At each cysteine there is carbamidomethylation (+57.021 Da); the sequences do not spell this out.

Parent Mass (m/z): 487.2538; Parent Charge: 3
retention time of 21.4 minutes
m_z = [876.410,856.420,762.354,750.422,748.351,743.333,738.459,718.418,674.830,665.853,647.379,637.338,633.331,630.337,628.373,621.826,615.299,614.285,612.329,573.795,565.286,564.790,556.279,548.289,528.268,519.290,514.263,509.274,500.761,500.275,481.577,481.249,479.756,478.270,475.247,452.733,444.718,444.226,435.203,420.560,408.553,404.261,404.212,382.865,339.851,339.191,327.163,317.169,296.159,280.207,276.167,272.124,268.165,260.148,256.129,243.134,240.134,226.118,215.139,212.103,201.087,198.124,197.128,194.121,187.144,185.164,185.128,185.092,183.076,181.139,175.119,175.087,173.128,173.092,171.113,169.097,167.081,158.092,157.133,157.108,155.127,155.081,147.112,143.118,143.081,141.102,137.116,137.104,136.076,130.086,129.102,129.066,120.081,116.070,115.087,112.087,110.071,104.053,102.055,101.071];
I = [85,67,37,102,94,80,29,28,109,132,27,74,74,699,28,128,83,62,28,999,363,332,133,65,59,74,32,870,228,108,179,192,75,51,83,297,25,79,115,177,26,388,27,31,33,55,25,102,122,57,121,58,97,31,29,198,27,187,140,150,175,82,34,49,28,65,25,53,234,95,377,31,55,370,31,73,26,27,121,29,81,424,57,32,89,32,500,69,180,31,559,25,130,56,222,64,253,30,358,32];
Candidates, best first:
1. EALELRDNDKTR | 0.99
Modified residues: none | Formula: C59H102N20O23 | Precursor error: -2.1 ppm | Observed mass: 1458.740 Da | Residues the ladder does not order: none
Peak assignments: 573.80 (y9^2); 509.27 (y8^2); 630.34 (y10^2); 404.26 (y3); 175.12 (y1); 173.09 (a2); 565.29 (y9-NH3^2); 102.06 (a1); 564.79 (y9-H2O^2); 452.73 (y7^2); 183.08 (b2-H2O); 500.76 (y8-NH3^2); 243.13 (int. LE); 481.25 (parent-H2O^3); 481.58 (parent-NH3^3); 420.56 (y10^3); 201.09 (b2); 215.14 (int. LE-CO); 665.85 (y11^2); 621.83 (y10-NH3^2); 296.16 (b3-H2O); 276.17 (y2); 157.13 (int. AL-CO); 500.28 (y8-H2O^2); 317.17 (y5^2); 748.35 (y6); 519.29 (y4); 633.33 (y5); 112.09 (immonium R-NH3); 194.12 (y3-NH3^2); 514.26 (int. ELRD); 382.87 (y9^3); 260.15 (y4^2); 157.11 (y1-H2O); 158.09 (y1-NH3); 185.13 (int. AL)

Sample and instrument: Species of origin: Homo sapiens. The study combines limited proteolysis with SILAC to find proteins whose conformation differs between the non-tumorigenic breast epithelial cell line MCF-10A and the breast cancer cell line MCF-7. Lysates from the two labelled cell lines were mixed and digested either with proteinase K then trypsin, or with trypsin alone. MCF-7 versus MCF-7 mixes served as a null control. Experimental condition: material: cell lysate; method: SILAC, Q Exactive; silac pair: MCF-10A vs MCF-7. Fragmented by HCD.